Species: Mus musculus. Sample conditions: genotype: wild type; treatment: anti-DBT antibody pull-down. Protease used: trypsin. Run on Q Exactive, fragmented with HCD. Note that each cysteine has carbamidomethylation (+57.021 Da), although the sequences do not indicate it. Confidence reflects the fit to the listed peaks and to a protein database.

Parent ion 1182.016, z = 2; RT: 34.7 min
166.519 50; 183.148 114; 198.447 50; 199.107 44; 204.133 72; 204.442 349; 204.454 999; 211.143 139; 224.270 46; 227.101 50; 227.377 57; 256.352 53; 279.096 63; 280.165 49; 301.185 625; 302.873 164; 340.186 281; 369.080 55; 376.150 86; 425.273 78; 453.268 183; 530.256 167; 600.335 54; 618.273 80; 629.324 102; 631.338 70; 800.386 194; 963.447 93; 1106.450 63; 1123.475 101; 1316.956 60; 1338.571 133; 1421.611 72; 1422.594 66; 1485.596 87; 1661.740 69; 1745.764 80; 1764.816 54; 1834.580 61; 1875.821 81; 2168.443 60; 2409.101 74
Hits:
#1 DYPLELFM[+15.9949]SQCYGNVNDPGK	firm, 99%
Elemental formula: C103H151N25O35S2; Explained intensity: 47%; Bonds covered: 12 of 19; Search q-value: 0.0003; Neutral mass: 2362.017 Da; Order taken from the database: D1-Y2, L4-E5, L6-F7, S9-Q10, G13-N14, N16-D17, G19-K20
Marked peaks: 204.133 y2 | 301.185 y3 | 530.256 y5 | 629.324 y6 | 800.386 y8 | 963.447 y9 | 1123.475 y10 | 1338.571 y12 | 1485.596 y13 | 1745.764 y15 | 279.096 b2 | 376.150 b3 | 618.273 b5 | 1106.450 y10-NH3 | 1421.611 y13-CH4SO | 340.186 internal PLE | 453.268 internal PLEL | 600.335 internal PLELF